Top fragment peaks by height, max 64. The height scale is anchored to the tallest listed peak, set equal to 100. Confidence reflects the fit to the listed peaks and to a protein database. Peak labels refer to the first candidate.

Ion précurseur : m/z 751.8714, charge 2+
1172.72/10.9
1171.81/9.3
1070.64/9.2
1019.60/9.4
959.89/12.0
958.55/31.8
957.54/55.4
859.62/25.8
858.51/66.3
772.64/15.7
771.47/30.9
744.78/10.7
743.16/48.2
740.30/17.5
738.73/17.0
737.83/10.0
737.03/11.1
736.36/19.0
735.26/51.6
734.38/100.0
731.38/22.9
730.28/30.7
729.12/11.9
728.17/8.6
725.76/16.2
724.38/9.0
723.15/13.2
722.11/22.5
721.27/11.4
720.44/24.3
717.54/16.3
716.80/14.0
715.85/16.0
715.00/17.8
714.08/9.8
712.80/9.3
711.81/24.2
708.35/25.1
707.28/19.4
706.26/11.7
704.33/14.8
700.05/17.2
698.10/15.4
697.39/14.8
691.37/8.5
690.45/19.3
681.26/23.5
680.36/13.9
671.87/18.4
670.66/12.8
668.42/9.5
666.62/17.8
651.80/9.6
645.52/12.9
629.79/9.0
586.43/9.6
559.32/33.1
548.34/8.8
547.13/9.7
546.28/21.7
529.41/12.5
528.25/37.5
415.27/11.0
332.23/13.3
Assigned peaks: y6 at 559.32, y8 +PD at 771.47, y9 +S at 858.51, y10 +V at 957.54, y11 +I at 1070.64, y12 +T at 1171.81, y12++ at 586.43, y13++ +C[Carbamidomethyl] at 666.62, b2 +[Carbamidomethyl]-NC[Carbamidomethyl] at 332.23, b4 +TI at 546.28, b3-H2O at 415.27, b4-H2O at 528.25, a6 at 704.33, parent-H2O++ at 743.16, b4-H2O M+1 at 529.41, b4 M+1 at 547.13, y8 M+1 at 772.64, y9 M+1 at 859.62, y10 M+1 at 958.55
Putative peptide: [Carbamidomethyl]-NC[Carbamidomethyl]TIVSPDAGGAKR (prob. 0.85)
Formula: C60H103N21O22S
Calculated mass: 1501.7307 Da
Precursor error: -1.6 ppm
Bond coverage: 7 of 13
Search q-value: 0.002
Residues whose order the peaks leave open: P7-D8, A9-R14

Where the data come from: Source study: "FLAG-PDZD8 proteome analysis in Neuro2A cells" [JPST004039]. Organism: Mus musculus. The digest was prepared with trypsin. MS used: LTQ Orbitrap. Fragment tolerance: 0.5 m/z.